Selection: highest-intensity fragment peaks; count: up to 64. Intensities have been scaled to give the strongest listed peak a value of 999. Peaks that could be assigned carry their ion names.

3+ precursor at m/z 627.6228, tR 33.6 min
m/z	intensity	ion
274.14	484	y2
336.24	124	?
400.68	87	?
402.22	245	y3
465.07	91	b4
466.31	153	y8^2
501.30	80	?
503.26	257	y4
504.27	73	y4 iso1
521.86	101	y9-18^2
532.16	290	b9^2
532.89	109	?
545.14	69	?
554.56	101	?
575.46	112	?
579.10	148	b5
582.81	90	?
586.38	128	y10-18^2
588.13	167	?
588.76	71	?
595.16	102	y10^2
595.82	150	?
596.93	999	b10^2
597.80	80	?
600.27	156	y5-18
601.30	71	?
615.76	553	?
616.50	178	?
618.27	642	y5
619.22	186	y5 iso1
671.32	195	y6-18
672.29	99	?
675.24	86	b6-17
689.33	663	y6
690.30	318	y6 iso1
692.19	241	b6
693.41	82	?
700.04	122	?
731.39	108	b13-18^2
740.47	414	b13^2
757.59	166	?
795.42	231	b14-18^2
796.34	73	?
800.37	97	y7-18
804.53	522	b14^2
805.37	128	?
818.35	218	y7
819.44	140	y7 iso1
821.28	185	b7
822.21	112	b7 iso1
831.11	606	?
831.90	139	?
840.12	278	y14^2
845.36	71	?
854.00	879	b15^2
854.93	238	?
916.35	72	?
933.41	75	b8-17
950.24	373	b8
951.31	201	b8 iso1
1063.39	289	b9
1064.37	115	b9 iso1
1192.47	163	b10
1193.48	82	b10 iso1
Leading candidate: SDFDNLEELEADTQVR (secure)
Modifications: none | Formula: C78H121N21O33 | Precursor mass error: +1.6 ppm | Matched intensity: 72% | Bond coverage: 13 of 15 | Taxon: Eubacterium limosum | Precursor neutral mass: 1879.847 Da | Order not fixed by the main ion series: S1-D2, F3-D4

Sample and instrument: Species of origin: Eubacterium limosum. Proteome of Eubacterium limosum grown on gamma-butyrobetaine to identify enzymes for its demethylation. Four biological replicate cultures were analyzed; comparison to lactate-grown cells comes from earlier datasets. The sample: strain: ATCC 8486; genome: CP019962.1; material: cells; treatment: gamma-butyrobetaine as growth substrate; dose: 50 mM; medium: defined anaerobic low salt medium. Digestion was done with trypsin. Spectra from Orbitrap Fusion. MS2 resolution: low (0.5 m/z tolerance).